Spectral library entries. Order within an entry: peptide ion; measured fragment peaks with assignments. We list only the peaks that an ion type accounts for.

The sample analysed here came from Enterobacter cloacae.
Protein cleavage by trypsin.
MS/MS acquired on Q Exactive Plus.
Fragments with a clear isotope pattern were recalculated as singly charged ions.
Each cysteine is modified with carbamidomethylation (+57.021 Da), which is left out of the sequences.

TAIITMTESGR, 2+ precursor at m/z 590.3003
84.05  7 (imm(E-H2O))
86.10  100 (imm(L/I))
102.06  6 (imm(E))
104.05  2 (imm(M))
112.09  3 (imm(R-NH3))
145.10  5 (a2)
158.09  4 (y1-NH3)
173.09  14 (b2)
175.12  18 (y1)
286.18  8 (b3)
319.17  2 (y3)
549.27  4 (y5)
680.30  7 (y6)
781.35  25 (y7)
894.44  20 (y8)
1007.51  2 (y9)
Posterior probability: 90%